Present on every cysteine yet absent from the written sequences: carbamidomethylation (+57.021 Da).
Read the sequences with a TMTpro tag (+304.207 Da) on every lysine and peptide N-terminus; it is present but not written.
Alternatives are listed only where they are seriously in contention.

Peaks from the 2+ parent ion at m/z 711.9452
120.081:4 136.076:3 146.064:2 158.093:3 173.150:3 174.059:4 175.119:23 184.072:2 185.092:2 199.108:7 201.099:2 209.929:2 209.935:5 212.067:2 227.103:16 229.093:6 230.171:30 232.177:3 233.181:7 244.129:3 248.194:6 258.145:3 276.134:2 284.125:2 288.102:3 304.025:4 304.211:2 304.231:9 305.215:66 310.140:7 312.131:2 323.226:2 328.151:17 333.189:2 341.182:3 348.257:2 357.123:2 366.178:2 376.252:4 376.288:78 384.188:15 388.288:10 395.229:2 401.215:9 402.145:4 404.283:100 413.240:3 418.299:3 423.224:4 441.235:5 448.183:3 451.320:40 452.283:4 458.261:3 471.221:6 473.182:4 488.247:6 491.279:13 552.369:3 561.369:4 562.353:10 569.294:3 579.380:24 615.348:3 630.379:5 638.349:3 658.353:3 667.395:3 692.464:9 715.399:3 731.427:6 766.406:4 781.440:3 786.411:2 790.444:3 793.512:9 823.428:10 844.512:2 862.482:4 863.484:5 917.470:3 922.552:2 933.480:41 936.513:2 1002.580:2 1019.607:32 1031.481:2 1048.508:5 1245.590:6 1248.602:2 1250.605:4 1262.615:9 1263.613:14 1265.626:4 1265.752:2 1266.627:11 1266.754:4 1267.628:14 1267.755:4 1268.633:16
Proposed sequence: VPETIQK - 99%
Elemental formula: C52[13C]14H113N11[15N]4O18 | Calculated monoisotopic mass: 1421.8739 Da | Precursor error: +1.4 ppm | Share of listed intensity explained: 48% | Backbone bonds with an ion: 6 of 6 | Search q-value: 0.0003 | Source protein: GTP:AMP phosphotransferase AK3, mitochondrial (Ak3, P29411) | Location: 216-222 | Species: Rattus norvegicus | Precursor neutral mass: 1421.876 Da
Explained peaks: 305.215 -> tag ion | 310.140 -> int. PET-H2O | 328.151 -> int. PET | 376.288 -> a1 | 404.283 -> b1 | 441.235 -> int. PETI | 451.320 -> y1 | 561.369 -> y2-H2O | 562.353 -> y2-NH3 | 569.294 -> int. PETIQ | 579.380 -> y2 | 630.379 -> b3 | 692.464 -> y3 | 731.427 -> b4 | 793.512 -> y4 | 844.512 -> b5 | 922.552 -> y5 | 1002.580 -> y6-NH3 | 1019.607 -> y6
Probable co-eluting peptide: ADFQGISPER (2+, m/z 712.38): 175.119 -> y1 | 401.215 -> y3 | 488.247 -> y4 | 491.279 -> b2 | 638.349 -> b3 | 658.353 -> y6 | 766.406 -> b4 | 786.411 -> y7 | 823.428 -> b5 | 933.480 -> y8 | 936.513 -> b6 | 1048.508 -> y9

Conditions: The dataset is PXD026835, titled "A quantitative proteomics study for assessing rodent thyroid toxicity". Biological source: Rattus norvegicus. Digest: trypsin. Setup: Q Exactive HF, HCD.